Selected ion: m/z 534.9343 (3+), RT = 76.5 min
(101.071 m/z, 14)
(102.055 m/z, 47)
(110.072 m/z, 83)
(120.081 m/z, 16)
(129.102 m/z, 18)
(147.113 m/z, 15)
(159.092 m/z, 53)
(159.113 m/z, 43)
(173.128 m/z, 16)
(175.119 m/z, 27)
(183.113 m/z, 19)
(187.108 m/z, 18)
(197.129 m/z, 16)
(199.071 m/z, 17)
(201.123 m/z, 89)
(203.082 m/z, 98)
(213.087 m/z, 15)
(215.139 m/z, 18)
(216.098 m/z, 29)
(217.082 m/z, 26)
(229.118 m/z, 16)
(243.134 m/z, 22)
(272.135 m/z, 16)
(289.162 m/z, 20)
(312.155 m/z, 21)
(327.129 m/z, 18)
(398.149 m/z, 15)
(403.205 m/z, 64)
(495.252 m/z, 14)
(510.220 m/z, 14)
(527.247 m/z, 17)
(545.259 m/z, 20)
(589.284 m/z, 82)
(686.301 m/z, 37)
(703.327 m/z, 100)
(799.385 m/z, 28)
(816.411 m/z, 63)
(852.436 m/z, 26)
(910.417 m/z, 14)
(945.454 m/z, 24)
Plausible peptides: {"LSESQLELNWNNR": "99%"}
Modifications: none
Elemental formula: C68H107N21O24
Precursor mass error: +0.8 ppm
Intensity explained: 66%
Species: Homo sapiens
Observed mass: 1601.781 Da
Peak labels:
y1: 175.119
y2: 289.162
y3: 403.205
y4: 589.284
y5: 703.327
y6: 816.411
y7: 945.454
b2: 201.123
b5: 545.259
y2-NH3: 272.135
y5-NH3: 686.301
y6-NH3: 799.385
b2-H2O: 183.113
b3-H2O: 312.155
b5-H2O: 527.247
a2: 173.128
SE-H2O internal: 199.071
LE-CO internal: 215.139
SQ internal: 216.098
SE internal: 217.082
LE internal: 243.134
immonium Q: 101.071
immonium E: 102.055
immonium W: 159.092

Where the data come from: Source species: Homo sapiens. Experimental condition: material: T lymphocyte nuclei; extract: TiO2 phosphopeptide enrichment; silac mix: resting vs IL-2 stimulated 5 min. Protease for the digest: trypsin. The fragmentation method was HCD.